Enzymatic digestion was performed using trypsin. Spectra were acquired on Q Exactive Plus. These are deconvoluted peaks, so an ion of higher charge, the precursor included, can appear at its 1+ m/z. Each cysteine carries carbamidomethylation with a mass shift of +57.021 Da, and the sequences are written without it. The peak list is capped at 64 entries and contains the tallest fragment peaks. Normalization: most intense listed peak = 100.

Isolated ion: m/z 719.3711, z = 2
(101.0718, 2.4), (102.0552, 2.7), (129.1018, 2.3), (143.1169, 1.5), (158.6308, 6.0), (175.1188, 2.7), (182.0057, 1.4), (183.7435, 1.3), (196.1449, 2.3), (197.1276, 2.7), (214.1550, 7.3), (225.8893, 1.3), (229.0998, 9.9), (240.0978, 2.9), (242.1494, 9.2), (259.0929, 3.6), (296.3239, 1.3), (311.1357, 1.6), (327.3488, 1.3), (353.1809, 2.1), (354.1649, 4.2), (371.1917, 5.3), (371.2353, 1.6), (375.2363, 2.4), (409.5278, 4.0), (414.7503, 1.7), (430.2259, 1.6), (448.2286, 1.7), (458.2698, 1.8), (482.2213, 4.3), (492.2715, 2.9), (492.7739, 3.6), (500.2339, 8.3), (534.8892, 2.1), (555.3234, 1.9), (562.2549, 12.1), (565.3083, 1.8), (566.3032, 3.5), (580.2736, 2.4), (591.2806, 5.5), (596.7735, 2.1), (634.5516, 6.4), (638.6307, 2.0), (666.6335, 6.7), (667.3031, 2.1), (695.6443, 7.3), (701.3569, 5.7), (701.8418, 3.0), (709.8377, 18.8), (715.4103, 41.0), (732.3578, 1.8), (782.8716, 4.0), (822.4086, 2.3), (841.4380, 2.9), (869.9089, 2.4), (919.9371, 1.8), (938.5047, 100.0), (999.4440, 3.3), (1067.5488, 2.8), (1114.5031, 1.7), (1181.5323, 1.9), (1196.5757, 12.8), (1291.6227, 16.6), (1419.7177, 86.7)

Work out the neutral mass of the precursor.
1436.728 Da, found by subtracting 1.00728 from the m/z and multiplying the difference by 2.

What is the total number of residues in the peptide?
The peptide is 14 residues long.

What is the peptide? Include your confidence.
1. QLEEPGAGTPSPVR [99%]

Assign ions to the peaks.
101.0718 (a1), 102.0552 (imm E), 175.1188 (y1), 214.1550 (a2), 242.1494 (b2), 353.1809 (b3-18), 354.1649 (b3-17), 371.1917 (b3), 371.2353 (y3), 458.2698 (y4), 482.2213 (b4-18), 500.2339 (b4), 555.3234 (y5), 938.5047 (y10), 1067.5488 (y11), 1196.5757 (y12)

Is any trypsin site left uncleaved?
None.

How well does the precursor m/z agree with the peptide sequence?
The calculated value is m/z 719.3703, and the resulting error is +1.2 ppm.

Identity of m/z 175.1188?
The ion y1 accounts for m/z 175.1188: the last residue (R), charge 1+.